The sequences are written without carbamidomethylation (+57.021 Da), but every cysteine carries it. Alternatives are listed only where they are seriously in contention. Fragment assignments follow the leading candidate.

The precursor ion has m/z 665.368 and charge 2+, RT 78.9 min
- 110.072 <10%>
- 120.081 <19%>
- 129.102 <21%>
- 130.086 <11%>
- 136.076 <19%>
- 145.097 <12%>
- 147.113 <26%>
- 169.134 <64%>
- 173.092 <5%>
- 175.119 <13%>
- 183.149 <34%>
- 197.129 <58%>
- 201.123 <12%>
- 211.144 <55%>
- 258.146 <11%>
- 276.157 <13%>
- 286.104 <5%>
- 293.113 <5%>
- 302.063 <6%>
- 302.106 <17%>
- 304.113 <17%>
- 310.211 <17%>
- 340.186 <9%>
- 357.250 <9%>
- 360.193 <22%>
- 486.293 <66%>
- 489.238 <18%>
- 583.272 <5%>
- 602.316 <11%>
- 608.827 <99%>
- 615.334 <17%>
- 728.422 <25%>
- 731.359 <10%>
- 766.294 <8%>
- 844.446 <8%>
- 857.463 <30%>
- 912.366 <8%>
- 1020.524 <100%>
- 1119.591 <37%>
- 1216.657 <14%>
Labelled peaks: y1-H2O = 129.10; y1-NH3 = 130.09; Imm-Y = 136.08; y1 = 147.11; int. PV-CO = 169.13; a2 = 183.15; int. PV = 197.13; b2 = 211.14; y2-H2O = 258.15; y2 = 276.16; int. YE = 293.11; b3 = 310.21; int. IEP = 340.19; int. PVY = 360.19; y4 = 486.29; int. PVYE = 489.24; b5 = 602.32; y10^2 = 608.83; y5 = 615.33; y6 = 728.42; int. PVYEIE = 731.36; b7 = 844.45; y7 = 857.46; y8 = 1020.52; y9 = 1119.59; y10 = 1216.66
Suggested sequence: IPVYEIEPLEK
Conf.: 99%
Mods: none
Theoretical neutral mass: 1328.7228 Da
Explained intensity: 85%
Peptide ends: one end was not made by the enzyme
Stretches of unproven order: P8-L9

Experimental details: The origin of the sample is Arabidopsis thaliana. Recorded for this sample: strain: Columbia-0; genotype: wild type. Protease: trypsin. MS instrument: Q Exactive HF | fragmentation: HCD.